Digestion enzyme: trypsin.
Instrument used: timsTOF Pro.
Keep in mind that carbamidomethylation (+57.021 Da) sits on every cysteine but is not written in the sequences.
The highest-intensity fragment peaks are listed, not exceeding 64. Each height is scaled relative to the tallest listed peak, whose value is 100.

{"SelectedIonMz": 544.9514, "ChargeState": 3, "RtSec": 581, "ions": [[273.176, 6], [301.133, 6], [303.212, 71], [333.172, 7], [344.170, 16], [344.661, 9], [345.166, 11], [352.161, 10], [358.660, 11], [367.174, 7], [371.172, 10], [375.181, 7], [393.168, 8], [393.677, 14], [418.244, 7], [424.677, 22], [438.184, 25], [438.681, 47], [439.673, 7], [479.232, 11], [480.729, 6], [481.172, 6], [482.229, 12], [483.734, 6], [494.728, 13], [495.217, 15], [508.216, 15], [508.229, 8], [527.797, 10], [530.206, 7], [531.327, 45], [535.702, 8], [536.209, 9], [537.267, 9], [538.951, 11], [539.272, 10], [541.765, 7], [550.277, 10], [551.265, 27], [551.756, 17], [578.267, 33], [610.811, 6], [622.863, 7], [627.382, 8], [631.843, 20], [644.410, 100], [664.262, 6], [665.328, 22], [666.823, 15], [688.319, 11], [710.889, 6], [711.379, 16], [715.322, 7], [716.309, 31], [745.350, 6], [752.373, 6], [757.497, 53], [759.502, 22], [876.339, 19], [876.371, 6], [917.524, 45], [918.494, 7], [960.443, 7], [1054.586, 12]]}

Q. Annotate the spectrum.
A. 303.212 (y2) | 418.244 (y3) | 531.327 (y4) | 644.410 (y5) | 757.497 (y6) | 917.524 (y7) | 1054.586 (y8) | 527.797 (y8 2+) | 631.843 (y10 2+) | 710.889 (y12 2+) | 508.216 (b5) | 716.309 (b7) | 358.660 (b7 2+) | 876.339 (b8) | 438.681 (b8 2+) | 495.217 (b9 2+) | 551.756 (b10 2+) | 627.382 (y5-NH3) | 688.319 (a7) | 538.951 (parent-H2O 3+) | 539.272 (parent-NH3 3+) | 367.174 (int. SAHA)

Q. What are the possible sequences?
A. [-17.0265]-QTSAHAHCILLDKR
How sure: 99%

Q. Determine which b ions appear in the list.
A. b5, b7, b8, b9 and b10.

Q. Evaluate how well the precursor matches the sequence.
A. +7.4 ppm, based on a calculated m/z of 544.9473.

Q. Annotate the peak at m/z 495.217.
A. At m/z 495.217: b9 2+, corresponding to the first 9 residues (QTSAHAHCI), charge 2+.